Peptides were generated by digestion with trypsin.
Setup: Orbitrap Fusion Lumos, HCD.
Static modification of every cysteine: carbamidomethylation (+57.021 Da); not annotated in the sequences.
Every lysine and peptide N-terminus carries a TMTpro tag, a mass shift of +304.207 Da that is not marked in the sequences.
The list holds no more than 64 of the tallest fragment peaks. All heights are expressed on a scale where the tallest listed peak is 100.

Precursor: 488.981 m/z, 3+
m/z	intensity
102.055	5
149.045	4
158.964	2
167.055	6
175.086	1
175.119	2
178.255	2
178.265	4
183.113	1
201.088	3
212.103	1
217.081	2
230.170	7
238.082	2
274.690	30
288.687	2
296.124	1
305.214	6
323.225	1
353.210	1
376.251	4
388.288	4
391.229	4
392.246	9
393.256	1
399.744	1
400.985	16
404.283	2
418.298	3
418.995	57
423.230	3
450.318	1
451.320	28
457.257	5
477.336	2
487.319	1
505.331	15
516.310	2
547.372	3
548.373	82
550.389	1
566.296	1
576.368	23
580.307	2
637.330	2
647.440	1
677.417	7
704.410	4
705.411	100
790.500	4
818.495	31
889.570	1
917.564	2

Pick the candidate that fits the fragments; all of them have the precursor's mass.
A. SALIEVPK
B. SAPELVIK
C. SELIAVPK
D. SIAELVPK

Answer D: SIAELVPK.

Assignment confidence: very high, 99%
Peak assignments: y1 = 451.320, y2 = 548.373, y2^2 = 274.690, y3 = 647.440, y5 = 889.570, b1 = 392.246, b2 = 505.331, b3 = 576.368, b4 = 705.411, b5 = 818.495, b6 = 917.564, b2-H2O = 487.319, a2 = 477.336, a4 = 677.417, a5 = 790.500, int(AE) = 201.088, imm. E = 102.055, tag ion = 305.214